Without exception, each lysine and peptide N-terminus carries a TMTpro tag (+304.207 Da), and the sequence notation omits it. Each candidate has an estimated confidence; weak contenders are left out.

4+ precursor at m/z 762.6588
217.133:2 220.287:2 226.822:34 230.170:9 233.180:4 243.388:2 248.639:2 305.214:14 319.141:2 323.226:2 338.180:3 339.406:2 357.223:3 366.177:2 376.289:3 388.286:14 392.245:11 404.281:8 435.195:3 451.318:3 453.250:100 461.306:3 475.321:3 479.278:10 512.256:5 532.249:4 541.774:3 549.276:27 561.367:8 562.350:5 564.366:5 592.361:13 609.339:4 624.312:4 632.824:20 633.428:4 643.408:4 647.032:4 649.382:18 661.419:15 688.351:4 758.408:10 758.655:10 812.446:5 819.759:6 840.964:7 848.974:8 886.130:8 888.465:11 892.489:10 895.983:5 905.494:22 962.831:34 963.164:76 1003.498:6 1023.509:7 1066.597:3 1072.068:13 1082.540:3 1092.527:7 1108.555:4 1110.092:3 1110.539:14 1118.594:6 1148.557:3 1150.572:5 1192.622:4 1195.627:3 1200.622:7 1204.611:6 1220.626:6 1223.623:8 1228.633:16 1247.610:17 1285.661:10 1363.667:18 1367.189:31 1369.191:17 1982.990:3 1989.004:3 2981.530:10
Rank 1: SSLGYN(-17.03)GGSLQKPFDSIRPNYR, probability 70%
Peak assignments:
intact tag 305.214
y(2) 338.180
internal SIR 357.223
b(1) 392.245
y(3)-17 435.195
y(7)^2 453.250
b(2) 479.278
y(4)-17 532.249
y(4) 549.276
internal QK 561.367
a(3) 564.366
b(3) 592.361
y(10)-17^2 624.312
y(10)^2 632.824
b(4) 649.382
y(5)-17 688.351
parent-17^4 758.408
parent-17^4 isotope 758.655
b(5) 812.446
y(11)^2 848.974
y(21)^3 886.130
y(7)-17 888.465
b(12)^2 892.489
y(7) 905.494
y(8)-17 1003.498
b(8) 1023.509
b(15)^2 1072.068
a(9) 1082.540
b(9)-18 1092.527
b(9) 1110.539
y(17)^2 1118.594
a(10) 1195.627
b(10) 1223.623
y(19)^2 1228.633
y(10)-17 1247.610

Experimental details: Protease used: trypsin. Data were collected on Orbitrap Fusion Lumos.